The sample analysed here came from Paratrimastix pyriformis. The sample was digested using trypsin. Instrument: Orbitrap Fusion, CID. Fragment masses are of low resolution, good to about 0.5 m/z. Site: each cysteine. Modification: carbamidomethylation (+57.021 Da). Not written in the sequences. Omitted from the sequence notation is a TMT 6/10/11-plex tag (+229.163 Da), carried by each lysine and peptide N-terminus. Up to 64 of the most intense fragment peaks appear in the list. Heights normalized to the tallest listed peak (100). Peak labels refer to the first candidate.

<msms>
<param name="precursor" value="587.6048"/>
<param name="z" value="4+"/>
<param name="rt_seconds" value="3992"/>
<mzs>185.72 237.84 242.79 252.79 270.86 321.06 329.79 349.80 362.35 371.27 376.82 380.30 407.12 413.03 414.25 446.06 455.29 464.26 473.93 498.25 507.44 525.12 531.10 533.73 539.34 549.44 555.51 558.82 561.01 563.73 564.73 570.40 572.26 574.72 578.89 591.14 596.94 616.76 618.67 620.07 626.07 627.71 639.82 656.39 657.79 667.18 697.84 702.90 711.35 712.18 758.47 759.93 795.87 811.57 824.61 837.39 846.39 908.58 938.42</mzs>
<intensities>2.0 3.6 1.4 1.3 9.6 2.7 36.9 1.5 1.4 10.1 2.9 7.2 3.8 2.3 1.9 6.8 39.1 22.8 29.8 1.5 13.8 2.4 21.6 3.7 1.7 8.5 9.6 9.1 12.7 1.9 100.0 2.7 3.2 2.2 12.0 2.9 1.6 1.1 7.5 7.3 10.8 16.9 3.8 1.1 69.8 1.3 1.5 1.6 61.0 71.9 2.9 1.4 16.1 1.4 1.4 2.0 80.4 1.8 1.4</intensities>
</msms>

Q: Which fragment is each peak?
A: 758.47 (y5), 464.26 (y7(2+)), 329.79 (b2(2+)), 627.71 (b9(2+)), 711.35 (b11(2+)), 795.87 (b13(2+)), 846.39 (b14(2+)), 455.29 (y2-18)

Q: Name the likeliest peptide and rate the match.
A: KAPAPAATSPAPATPSPK
Estimated confidence: 99%

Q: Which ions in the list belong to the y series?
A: y5 and y7.

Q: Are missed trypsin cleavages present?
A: missed=1; after K1.

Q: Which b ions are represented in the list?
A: b2, b9, b11, b13 and b14.

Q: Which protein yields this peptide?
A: C2H2-type domain-containing protein (PAPYR_4384, A0ABQ8UMF1), residues 246 to 263.